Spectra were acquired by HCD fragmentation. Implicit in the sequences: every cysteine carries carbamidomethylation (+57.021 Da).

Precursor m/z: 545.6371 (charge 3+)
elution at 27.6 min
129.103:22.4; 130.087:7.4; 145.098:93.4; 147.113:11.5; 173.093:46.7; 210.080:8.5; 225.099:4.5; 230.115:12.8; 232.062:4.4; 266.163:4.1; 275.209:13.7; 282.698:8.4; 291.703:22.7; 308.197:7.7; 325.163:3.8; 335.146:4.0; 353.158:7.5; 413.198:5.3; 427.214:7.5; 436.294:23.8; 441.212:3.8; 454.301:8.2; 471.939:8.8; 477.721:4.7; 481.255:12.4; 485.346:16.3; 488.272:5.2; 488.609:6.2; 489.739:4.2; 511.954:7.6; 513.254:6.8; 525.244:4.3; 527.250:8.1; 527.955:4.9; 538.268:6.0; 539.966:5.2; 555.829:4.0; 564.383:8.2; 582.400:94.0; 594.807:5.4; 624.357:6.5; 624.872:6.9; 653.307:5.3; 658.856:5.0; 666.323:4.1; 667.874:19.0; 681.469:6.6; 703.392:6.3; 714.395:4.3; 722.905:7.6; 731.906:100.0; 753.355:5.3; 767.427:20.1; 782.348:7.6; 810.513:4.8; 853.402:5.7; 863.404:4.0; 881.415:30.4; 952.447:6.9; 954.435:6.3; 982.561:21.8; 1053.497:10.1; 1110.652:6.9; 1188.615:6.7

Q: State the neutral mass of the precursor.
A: Neutral mass: 1633.889 Da; formula: (m/z − 1.00728) × 3.

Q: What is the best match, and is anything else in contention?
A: TAGASHKGDEVPPIKK
Conf.: secure
Competing matches: none

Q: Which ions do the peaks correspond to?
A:
129.103: y1-H2O
130.087: y1-NH3
145.098: a2
147.113: y1
173.093: b2
225.099: SH internal
230.115: b3
266.163: HK internal
275.209: y2
291.703: y5++
308.197: PPI internal
353.158: GASH internal
413.198: b9++
436.294: PPIK internal
477.721: b10++
485.346: y4
488.272: y14+++
488.609: y14+++ iso1
511.954: y15+++
525.244: b6
527.250: b11++
539.966: precursor-NH3+++
555.829: y10++
582.400: y5
624.357: y11++
667.874: y12++
681.469: y6
703.392: y13++
722.905: y14-H2O++
731.906: y14++
767.427: y15++
810.513: y7
954.435: b10
982.561: y9
1053.497: b11
1110.652: y10